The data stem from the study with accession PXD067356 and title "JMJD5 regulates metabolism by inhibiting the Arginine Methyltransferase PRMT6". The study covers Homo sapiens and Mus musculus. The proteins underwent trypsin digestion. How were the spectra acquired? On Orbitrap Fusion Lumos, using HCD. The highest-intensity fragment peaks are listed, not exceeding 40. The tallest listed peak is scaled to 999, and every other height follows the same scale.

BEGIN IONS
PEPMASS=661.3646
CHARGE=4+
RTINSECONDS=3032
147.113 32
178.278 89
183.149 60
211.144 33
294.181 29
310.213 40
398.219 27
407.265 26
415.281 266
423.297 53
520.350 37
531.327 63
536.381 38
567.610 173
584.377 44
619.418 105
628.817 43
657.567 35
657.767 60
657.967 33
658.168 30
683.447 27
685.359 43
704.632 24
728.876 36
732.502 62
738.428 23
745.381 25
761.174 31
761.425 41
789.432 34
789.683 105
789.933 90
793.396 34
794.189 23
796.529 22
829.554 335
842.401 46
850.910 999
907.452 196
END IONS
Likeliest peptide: [-17.0265]-QGRFYLRHNTLSEDIPIVIIFK
How sure: 0.99
Modified residues: cyclisation to pyroglutamate on the N-terminus
Chemical formula: C124H192N32O32
Calculated monoisotopic mass: 2641.4380 Da
Intensity explained: 77%
Neutral mass: 2641.429 Da
Order not shown by the fragments: Q1-T10
Peak identities:
ion	m/z
y1	147.113
IP-CO internal	183.149
IP internal	211.144
y2	294.181
y5²⁺	310.213
y3	407.265
y7²⁺	415.281
IPIV internal	423.297
y4	520.350
PIVII internal	536.381
b14³⁺	567.610
y5	619.418
b10²⁺	628.817
PIVIIF internal	683.447
b11²⁺	685.359
b12²⁺	728.876
y6	732.502
b13²⁺	793.396
y7	829.554
b14-NH3²⁺	842.401
b14²⁺	850.910
b15²⁺	907.452